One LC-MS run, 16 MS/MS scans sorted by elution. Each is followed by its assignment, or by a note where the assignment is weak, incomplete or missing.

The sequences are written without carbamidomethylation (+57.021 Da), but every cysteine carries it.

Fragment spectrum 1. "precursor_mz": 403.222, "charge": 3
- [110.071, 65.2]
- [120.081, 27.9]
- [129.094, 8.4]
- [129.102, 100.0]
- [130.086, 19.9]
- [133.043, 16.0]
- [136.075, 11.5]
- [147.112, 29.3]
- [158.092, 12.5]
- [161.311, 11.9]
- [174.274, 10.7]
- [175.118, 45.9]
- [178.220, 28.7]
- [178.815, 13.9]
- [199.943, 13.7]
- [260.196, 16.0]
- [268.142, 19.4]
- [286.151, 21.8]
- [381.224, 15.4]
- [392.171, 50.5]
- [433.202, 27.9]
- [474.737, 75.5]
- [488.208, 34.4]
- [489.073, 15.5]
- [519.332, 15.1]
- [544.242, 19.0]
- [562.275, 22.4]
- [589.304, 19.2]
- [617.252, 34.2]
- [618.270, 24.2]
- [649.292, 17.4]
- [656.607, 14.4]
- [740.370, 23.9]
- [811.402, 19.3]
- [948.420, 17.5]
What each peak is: none made
Sequence: not identified

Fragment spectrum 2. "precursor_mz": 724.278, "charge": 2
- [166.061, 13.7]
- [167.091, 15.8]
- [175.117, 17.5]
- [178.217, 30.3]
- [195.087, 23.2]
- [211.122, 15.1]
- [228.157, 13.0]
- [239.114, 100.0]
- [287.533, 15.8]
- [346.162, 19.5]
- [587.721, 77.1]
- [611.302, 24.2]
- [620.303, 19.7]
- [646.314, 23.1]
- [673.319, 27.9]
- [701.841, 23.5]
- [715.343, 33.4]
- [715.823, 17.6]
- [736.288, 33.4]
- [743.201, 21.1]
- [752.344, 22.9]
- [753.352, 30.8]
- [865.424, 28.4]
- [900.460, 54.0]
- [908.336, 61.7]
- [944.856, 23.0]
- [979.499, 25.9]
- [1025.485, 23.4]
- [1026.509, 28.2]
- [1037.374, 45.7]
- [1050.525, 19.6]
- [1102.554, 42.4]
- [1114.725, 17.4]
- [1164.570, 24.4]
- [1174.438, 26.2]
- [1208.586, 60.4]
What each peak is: y1 (175.117); y6 (736.288); y8 (908.336); y9 (1037.374); y10 (1174.438); y10++ (587.721)
Sequence: LCHEGDCGPCSR
Chance of being right: 90%
Runners-up: none found
Elemental formula: C54H86N20O21S3
Protein's organism: Homo sapiens

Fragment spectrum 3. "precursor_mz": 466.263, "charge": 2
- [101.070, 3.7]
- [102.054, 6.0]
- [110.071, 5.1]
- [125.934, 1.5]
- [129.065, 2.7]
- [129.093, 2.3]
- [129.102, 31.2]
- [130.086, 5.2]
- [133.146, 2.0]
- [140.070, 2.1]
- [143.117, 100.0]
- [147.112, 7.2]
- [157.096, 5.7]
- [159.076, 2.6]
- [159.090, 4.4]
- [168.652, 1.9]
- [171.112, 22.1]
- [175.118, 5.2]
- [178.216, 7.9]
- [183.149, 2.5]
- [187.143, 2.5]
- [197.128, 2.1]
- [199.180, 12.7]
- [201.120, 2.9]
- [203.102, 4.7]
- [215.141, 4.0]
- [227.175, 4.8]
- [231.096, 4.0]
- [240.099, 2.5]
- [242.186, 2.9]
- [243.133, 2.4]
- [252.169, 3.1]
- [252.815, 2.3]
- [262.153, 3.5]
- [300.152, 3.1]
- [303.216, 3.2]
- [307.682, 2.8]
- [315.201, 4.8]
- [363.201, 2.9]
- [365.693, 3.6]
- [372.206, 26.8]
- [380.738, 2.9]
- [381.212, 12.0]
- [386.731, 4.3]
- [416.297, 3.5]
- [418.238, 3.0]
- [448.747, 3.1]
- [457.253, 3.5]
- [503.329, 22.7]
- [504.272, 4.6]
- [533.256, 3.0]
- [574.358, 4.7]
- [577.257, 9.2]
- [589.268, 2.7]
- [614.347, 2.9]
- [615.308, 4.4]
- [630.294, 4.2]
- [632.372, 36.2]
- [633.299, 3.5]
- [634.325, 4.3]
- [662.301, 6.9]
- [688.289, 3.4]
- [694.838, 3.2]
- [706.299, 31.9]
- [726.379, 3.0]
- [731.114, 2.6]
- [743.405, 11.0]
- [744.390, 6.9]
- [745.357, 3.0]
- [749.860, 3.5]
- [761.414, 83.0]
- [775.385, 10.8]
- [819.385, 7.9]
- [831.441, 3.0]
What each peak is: y1 (147.112); y2 (303.216); y3 (416.297); y4 (503.329); y4++ (252.169); y5 (632.372); y6 (761.414); y6++ (381.212); b2 (171.112); b3 (300.152); y1-H2O (129.102); y1-NH3 (130.086); y5-H2O++ (307.682); y6-H2O (743.405); y6-NH3 (744.390); y6-H2O++ (372.206); a2 (143.117); precursor-H2O++ (457.253); internal IE-CO (215.141); internal IE (243.133); immonium E (102.054)
Sequence: GIEESLRK
Chance of being right: 90%
Runners-up: none found
Elemental formula: C39H70N12O14

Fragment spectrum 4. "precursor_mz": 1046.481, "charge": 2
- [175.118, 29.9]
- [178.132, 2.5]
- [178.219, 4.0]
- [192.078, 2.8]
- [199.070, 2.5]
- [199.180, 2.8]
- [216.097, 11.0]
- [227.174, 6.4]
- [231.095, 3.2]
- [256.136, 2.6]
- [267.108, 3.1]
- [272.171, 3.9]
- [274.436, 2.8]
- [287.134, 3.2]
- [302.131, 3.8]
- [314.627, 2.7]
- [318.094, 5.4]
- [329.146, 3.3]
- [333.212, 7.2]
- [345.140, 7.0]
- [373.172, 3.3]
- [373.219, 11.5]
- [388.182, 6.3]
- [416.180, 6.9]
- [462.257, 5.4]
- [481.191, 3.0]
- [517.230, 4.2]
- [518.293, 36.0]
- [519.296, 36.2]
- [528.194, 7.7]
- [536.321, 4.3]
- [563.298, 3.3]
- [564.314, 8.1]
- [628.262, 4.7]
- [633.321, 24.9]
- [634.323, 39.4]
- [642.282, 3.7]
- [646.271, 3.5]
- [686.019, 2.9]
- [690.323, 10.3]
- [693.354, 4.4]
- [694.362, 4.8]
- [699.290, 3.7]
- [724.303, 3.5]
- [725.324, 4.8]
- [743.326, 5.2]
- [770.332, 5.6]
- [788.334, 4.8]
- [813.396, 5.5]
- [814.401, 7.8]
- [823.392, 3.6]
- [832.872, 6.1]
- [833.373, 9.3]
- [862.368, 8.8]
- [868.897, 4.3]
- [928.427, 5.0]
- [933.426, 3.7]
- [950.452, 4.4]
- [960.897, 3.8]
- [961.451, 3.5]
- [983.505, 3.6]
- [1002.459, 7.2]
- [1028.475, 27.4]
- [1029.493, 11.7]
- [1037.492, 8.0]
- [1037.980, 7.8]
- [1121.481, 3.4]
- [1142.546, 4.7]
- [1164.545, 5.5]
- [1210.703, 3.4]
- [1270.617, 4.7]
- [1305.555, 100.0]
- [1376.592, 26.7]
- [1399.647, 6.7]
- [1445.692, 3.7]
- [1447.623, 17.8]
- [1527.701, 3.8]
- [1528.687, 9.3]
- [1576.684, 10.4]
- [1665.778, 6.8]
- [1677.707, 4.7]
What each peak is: none made
Sequence: no reliable match
A peptide near this m/z would explain some peaks: SQEATEAAPSCVGDMADTPR, 2+, precursor 1046.95. Ions: y1 (175.118); b2 (216.097); y2 (272.171); b3 (345.140); y3 (373.219); b4 (416.180); b6 (646.271); y6 (690.323); y8 (862.368); y12 (1305.555); y13 (1376.592); y14 (1447.623)

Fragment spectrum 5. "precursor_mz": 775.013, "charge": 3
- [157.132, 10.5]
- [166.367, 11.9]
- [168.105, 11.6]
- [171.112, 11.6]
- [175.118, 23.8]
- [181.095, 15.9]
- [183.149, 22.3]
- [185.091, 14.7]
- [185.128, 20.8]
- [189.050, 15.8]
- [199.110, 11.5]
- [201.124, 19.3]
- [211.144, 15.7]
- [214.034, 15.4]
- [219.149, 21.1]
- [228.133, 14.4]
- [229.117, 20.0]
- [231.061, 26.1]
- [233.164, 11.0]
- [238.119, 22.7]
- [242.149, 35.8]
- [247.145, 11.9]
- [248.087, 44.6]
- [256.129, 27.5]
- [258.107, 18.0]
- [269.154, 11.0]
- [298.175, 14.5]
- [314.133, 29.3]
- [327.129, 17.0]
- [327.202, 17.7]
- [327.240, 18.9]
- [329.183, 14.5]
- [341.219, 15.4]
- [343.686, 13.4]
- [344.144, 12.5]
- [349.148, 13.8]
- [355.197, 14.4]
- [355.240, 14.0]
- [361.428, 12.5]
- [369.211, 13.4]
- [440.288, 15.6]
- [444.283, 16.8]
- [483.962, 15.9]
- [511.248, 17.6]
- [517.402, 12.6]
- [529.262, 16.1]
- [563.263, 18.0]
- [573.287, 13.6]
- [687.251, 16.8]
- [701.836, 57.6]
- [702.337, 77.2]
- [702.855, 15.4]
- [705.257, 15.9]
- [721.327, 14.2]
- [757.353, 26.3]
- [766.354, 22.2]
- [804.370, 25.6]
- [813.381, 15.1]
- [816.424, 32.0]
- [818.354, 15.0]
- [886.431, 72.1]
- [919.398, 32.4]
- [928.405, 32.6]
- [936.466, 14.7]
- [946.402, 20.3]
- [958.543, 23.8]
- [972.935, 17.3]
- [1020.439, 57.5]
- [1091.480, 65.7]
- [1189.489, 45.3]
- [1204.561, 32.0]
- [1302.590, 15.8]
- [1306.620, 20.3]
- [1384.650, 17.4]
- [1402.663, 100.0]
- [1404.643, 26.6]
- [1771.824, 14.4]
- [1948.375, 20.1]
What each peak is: none made
Sequence: unassigned

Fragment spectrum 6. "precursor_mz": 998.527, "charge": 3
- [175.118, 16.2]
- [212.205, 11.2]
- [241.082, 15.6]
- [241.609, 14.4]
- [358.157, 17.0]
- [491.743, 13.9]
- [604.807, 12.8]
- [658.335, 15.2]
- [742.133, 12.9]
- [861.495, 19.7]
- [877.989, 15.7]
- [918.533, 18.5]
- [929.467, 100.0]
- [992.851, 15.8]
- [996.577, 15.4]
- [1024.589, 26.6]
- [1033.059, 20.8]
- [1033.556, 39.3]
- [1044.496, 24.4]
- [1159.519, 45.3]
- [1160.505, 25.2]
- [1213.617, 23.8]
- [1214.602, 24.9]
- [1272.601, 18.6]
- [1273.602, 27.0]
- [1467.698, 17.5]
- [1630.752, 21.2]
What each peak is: y1 (175.118); y8 (929.467); y9 (1044.496); y10 (1159.519); y11 (1272.601); b9 (1024.589); b15++ (861.495); b18++ (1033.059); a9 (996.577); precursor-NH3+++ (992.851); b18++ isotope (1033.556); y11 isotope (1273.602)
Sequence: LNRPLTLSEKIVYGHLDDPASQEIER
Chance of being right: 60%
Runners-up: none found

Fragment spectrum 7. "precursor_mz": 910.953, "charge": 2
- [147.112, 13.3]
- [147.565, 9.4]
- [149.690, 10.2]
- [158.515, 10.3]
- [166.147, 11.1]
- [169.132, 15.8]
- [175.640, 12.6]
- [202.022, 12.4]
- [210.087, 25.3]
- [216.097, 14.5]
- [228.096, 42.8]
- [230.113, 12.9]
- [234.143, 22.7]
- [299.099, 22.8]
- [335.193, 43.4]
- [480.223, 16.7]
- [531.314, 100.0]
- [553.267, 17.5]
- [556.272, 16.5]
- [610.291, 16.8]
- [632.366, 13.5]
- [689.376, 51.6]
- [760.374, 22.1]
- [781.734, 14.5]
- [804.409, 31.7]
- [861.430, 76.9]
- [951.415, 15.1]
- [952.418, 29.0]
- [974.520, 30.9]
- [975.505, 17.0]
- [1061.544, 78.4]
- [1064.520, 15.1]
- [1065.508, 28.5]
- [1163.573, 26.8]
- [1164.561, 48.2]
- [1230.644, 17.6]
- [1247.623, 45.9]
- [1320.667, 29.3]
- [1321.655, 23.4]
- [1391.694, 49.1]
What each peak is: y1 (147.112); y2 (234.143); y5 (531.314); y6 (632.366); y8 (861.430)
Sequence: GTLNYINSPDNTPSLSK
Chance of being right: 40%
Runners-up: GSQARPHSTLQGFGYSK [20%]
More than one sequence is compatible with the scan.

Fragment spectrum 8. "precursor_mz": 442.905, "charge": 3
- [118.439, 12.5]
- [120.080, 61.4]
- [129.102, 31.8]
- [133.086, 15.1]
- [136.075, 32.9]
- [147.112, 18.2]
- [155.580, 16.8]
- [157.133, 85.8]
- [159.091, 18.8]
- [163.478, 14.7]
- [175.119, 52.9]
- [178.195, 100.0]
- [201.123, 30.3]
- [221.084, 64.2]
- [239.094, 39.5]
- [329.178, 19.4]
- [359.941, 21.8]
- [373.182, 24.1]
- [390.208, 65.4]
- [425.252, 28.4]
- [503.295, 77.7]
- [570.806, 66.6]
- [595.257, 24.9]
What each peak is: none made
Sequence: unidentified

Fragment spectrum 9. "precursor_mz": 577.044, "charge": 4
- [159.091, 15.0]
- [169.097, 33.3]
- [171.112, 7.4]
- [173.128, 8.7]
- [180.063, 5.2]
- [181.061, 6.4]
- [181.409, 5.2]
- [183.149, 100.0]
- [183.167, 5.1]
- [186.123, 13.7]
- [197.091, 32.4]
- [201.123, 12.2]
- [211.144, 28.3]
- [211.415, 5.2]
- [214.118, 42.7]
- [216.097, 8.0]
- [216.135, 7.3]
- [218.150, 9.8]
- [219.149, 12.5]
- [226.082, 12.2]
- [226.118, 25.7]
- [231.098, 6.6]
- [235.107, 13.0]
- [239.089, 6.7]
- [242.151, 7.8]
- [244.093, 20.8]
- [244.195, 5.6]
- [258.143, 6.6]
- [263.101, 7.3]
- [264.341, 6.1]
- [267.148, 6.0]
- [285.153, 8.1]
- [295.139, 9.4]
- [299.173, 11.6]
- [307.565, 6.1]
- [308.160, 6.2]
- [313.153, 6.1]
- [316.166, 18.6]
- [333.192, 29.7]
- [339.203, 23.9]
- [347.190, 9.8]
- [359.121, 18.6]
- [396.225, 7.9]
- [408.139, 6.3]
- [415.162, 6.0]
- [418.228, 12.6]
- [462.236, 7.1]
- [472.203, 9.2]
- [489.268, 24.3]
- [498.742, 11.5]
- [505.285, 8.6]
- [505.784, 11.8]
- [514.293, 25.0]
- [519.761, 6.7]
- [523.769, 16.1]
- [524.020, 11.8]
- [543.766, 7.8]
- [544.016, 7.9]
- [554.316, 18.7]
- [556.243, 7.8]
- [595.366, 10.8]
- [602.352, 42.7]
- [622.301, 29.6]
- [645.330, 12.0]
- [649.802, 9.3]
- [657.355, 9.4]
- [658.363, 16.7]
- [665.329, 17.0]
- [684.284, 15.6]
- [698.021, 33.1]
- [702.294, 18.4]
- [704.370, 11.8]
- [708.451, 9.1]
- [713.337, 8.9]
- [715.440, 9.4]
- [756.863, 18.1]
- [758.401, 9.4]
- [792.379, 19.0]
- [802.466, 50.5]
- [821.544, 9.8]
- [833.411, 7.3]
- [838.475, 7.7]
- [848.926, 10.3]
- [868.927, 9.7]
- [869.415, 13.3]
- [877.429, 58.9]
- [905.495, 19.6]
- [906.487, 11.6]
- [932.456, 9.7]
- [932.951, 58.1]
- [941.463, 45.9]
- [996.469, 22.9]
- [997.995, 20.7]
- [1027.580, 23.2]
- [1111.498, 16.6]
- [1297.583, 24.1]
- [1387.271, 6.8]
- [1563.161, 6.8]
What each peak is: y2 (333.192); y3 (462.236); y5 (704.370); y6 (833.411); y7 (996.469); y7++ (498.742); y8 (1111.498); y9 (1297.583); y10++ (713.337); y11++ (756.863); y12++ (792.379); y13++ (848.926); y14++ (877.429); y15++ (941.463); y16++ (997.995); y17+++ (698.021); y17++++ (523.769); b2 (214.118); y2-NH3 (316.166); y14-NH3++ (868.927); y15-H2O++ (932.456); y15-NH3++ (932.951); b2-NH3 (197.091); a2 (186.123); internal GLA (242.151); internal IQG (299.173); internal PIQ (339.203); internal PIQG (396.225); internal DYE (408.139); immonium W (159.091); y17++++ isotope (524.020)
Sequence: VNPIQGLASKWDYEKNEWK
Chance of being right: 99%
Runners-up: none found
Elemental formula: C106H157N27O31
Protein's organism: Homo sapiens

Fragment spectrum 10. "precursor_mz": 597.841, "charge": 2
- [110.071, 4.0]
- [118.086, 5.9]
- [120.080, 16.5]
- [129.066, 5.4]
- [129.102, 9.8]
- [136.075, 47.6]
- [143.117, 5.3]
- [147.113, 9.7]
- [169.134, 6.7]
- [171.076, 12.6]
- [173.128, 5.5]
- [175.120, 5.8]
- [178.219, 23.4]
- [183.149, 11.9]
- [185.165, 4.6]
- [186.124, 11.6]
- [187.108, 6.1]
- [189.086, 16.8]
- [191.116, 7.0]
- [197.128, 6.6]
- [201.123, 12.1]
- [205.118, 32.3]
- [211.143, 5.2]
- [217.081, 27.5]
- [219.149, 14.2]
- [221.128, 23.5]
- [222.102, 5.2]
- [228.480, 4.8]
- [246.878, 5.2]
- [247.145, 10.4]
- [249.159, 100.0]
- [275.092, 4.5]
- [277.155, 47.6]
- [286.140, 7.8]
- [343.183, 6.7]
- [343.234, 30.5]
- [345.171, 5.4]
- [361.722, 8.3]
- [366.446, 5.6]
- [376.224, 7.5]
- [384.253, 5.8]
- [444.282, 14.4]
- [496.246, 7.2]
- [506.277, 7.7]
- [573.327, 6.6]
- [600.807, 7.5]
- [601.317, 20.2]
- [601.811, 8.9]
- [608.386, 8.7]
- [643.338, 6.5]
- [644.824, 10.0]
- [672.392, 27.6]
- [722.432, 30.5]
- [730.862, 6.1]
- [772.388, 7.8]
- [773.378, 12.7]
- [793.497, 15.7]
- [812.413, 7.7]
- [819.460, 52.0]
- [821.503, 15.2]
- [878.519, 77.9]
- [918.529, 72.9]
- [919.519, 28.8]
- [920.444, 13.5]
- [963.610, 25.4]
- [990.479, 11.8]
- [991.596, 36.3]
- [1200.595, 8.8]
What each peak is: none made
Sequence: unidentified

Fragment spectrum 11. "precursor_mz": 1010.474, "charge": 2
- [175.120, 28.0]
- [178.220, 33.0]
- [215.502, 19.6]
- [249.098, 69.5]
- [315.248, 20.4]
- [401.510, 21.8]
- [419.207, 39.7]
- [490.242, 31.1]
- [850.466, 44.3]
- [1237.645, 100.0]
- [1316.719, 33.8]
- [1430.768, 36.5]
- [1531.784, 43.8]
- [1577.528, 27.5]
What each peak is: y1 (175.120); y6 (850.466); b5 (490.242)
Sequence: STLSTYLEDCKFDRER
Chance of being right: 60%
Runners-up: none found

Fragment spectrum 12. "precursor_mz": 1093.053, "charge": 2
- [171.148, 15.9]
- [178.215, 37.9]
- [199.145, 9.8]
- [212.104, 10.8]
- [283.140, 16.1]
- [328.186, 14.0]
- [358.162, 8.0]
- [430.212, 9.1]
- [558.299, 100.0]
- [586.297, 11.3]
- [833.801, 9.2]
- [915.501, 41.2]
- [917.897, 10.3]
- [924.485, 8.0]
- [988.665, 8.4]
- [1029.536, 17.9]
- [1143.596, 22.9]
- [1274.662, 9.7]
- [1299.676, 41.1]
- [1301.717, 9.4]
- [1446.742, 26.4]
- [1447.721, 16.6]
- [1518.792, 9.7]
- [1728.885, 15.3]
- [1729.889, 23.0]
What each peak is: y5 (558.299); y8 (915.501); y9 (1029.536); y10 (1143.596); y12 (1299.676); y13 (1446.742); y16 (1728.885); b2 (199.145); b3 (328.186); a2 (171.148); internal PN (212.104); internal PNA (283.140); internal VEE (358.162); internal PNAFGV (586.297); y16 isotope (1729.889)
Sequence: VVEEPNAFGVNNPFLPQASR
Chance of being right: 90%
Runners-up: none found
Elemental formula: C98H149N27O30
Protein's organism: Homo sapiens

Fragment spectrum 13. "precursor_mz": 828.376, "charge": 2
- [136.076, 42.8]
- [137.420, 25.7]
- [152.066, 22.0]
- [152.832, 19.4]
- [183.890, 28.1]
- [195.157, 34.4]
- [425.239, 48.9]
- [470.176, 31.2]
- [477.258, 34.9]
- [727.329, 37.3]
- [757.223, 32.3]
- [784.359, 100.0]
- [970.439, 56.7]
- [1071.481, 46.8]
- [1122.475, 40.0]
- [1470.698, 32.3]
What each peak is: y6 (727.329); y7 (784.359); y8 (970.439); y9 (1071.481); b4 (425.239); immonium Y (136.076)
Sequence: [Gln->pyro-Glu]-QSLLCTWGYSSNTR
Chance of being right: 90%
Runners-up: none found
Elemental formula: C71H106N20O24S
Protein's organism: Homo sapiens

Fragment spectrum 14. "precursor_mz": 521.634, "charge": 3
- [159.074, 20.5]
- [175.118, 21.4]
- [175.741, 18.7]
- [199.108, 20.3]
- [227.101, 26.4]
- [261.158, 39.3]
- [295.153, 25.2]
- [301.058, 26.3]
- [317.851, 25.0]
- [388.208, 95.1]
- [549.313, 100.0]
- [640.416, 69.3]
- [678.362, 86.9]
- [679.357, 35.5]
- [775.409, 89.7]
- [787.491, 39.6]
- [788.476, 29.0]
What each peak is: none made
Sequence: not identified
A peptide near this m/z would explain some peaks: KWIVLFPEGGFLR, 3+, precursor 521.30. Ions: y1 (175.118); y5 (549.313); b5 (640.416); y6 (678.362); y7 (775.409); b6 (787.491)

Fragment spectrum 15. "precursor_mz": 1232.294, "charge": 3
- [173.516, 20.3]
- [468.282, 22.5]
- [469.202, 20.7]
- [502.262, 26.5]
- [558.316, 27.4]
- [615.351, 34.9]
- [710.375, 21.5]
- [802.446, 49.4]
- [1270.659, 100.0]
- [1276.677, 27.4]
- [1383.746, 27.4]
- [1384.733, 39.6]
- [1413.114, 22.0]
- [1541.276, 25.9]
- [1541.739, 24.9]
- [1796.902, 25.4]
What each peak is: y8 (802.446); y12 (1270.659); y13 (1383.746); b5 (468.282); b6 (615.351); internal PQQD (469.202)
Sequence: LPSVAFPTAMMPQQDGQVAQTILPAYHPFPASVGK
Chance of being right: 60%
Runners-up: none found

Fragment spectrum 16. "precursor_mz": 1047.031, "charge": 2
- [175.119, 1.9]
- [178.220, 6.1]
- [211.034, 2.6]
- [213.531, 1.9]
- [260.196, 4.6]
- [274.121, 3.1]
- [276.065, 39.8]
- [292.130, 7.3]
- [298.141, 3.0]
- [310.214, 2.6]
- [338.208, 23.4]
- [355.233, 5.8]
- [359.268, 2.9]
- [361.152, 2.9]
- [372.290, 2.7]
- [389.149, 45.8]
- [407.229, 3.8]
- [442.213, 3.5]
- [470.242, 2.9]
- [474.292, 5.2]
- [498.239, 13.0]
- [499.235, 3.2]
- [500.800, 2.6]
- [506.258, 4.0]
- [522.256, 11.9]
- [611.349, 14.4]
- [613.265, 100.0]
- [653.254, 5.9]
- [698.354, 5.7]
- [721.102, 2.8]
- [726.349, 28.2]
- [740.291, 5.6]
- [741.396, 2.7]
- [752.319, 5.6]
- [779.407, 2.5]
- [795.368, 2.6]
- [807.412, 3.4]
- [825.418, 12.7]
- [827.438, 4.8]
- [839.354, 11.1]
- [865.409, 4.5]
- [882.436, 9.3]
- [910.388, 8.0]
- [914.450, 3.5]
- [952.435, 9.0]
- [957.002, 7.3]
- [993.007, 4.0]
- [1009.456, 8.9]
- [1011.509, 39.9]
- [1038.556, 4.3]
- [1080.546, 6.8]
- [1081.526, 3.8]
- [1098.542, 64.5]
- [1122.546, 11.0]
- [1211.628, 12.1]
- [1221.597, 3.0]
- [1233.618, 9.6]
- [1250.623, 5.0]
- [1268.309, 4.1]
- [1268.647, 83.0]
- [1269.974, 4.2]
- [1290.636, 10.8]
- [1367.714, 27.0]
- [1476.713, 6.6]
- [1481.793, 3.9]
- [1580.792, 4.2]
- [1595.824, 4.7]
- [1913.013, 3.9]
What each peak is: y2 (260.196); y3 (359.268); y4 (474.292); y5 (611.349); y8 (914.450); y9 (1011.509); y9++ (506.258); y10 (1098.542); y11 (1211.628); y12 (1268.647); y13 (1367.714); y15 (1595.824); b3 (338.208); b4 (498.239); b5 (613.265); b6 (726.349); b7 (825.418); b8 (882.436); y10-NH3 (1081.526); b7-H2O (807.412); b8-NH3 (865.409); a3 (310.214); a4 (470.242); a6 (698.354); internal LC (274.121); internal CD (276.065); internal LCD (389.149); internal PSSEHD (653.254)
Sequence: [Gln->pyro-Glu]-QLLCDLVGISPSSEHDVLK
Chance of being right: 99%
Runners-up: none found
Elemental formula: C91H149N23O31S
Protein's organism: Homo sapiens

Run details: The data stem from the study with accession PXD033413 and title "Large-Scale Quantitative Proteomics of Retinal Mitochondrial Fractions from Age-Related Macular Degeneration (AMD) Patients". This sample is of Homo sapiens origin. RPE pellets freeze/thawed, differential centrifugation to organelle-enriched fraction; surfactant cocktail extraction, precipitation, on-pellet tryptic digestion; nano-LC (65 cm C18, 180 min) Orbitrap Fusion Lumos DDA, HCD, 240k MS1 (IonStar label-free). Conditions of this sample: material: retinal pigment epithelium, organelle-enriched fraction; clinical group: no AMD (Minnesota Grading System stage 1). For digestion, trypsin was used. The experiment used Orbitrap Fusion Lumos as its mass spectrometer.